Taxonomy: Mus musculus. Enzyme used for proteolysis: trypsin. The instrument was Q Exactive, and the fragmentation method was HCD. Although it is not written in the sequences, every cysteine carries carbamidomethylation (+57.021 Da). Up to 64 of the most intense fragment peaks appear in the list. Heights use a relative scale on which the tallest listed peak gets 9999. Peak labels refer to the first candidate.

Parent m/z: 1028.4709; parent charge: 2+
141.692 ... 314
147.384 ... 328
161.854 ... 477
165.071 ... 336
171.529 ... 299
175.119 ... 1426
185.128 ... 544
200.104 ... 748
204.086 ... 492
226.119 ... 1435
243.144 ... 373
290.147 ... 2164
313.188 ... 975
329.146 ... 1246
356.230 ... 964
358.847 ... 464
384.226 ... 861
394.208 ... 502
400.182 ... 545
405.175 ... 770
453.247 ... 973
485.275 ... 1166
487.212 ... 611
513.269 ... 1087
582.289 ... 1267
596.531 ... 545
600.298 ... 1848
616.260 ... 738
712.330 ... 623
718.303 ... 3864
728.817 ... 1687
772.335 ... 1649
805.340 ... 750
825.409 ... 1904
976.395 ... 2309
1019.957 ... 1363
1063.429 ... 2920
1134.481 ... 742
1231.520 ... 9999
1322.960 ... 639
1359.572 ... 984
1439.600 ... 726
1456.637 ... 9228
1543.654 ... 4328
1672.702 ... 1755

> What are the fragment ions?
175.119 is y1 +R, 290.147 is y2 +D, 405.175 is y3 +D, 718.303 is y6 +PSE, 805.340 is y7 +S, 976.395 is y9 +GN, 1063.429 is y10 +S, 1134.481 is y11 +A, 1231.520 is y12 +P, 616.260 is y12^2+, 1359.572 is y13 +Q, 1456.637 is y14 +P, 728.817 is y14^2+, 1543.654 is y15 +S, 772.335 is y15^2+, 1672.702 is y16 +E, 185.128 is b2 +LA, 313.188 is b4 +AG, 384.226 is b5 +A, 513.269 is b6 +E, 600.298 is b7 +S, 825.409 is b9 +PQ, 1439.600 is y14-17, 582.289 is b7-18, 356.230 is a5, 485.275 is a6, 1019.957 is p-17^2+, 200.104 is int AAG, 226.119 is int PQ, 329.146 is int AGAE, 394.208 is int PQPA

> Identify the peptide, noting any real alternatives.
LAAGAESPQPASGNSPSEDDR [confident]

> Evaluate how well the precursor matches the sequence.
Using the theoretical m/z of 1028.4643, one obtains an error of +6.4 ppm.

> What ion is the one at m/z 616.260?
m/z 616.260 is labelled y12^2+, which refers to the last 12 residues (PASGNSPSEDDR), charge 2+.